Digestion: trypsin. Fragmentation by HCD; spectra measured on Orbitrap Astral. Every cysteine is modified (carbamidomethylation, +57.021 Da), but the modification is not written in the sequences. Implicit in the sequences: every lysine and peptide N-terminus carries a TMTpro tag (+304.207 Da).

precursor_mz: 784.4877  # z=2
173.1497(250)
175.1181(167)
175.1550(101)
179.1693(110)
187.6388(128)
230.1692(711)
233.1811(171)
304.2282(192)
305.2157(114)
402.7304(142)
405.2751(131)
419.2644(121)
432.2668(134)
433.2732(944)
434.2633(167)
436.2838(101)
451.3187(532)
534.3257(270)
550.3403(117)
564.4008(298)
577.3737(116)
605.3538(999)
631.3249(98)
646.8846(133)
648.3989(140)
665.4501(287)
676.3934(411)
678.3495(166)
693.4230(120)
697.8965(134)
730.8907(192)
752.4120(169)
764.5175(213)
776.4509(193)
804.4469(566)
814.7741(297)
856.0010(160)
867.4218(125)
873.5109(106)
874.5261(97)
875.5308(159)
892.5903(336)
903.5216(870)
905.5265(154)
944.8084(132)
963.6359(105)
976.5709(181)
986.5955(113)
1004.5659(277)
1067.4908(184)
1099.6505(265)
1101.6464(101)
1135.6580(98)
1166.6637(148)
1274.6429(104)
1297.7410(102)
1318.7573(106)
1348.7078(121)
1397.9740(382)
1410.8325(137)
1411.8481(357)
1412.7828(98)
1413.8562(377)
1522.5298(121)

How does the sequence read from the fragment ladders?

Neutral precursor mass: 1566.961 Da, from m/z 784.4877 at charge 2+.

y ladder as read from the C-terminus, with water plus a proton (19.018) as the base:
y1 451.3187: +432.3009 = K(+304.21)
y2 564.4008: +113.0821 = L/I
y3 665.4501: +101.0493 = T
y4 764.5175: +99.0674 = V
y5 892.5903: +128.0728 = Q
Intact peptide (MH+) less the final y ion: 675.38 = a gap, left open

b series read N-terminus first; origin at a proton (1.007):
b1 433.2732: +432.2659 = Q with the terminal +304.21
b2 534.3257: +101.0525 = T
b3 605.3538: +71.0281 = A
b4 676.3934: +71.0396 = A
b5 804.4469: +128.0535 = Q
b6 903.5216: +99.0747 = V
b7 1004.5659: +101.0443 = T
Between the last b ion and the whole peptide (MH+ - H2O): 545.39 = a gap, perhaps K(+304.21) + L/I

QTAAQVTLK, calculated mass 1566.959 Da, is the peptide that was matched. The mass differences alone cannot distinguish L from I.

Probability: 0.99
Ion assignments: tag ion 305.2157, a(1) 405.2751, b(1) 433.2732, y(1) 451.3187, b(2) 534.3257, y(2) 564.4008, b(3) 605.3538, a(4) 648.3989, y(3) 665.4501, b(4) 676.3934, y(4) 764.5175, a(5) 776.4509, b(5) 804.4469, a(6) 875.5308, y(5) 892.5903, b(6) 903.5216, a(7) 976.5709, b(7) 1004.5659, b(8)-H2O 1099.6505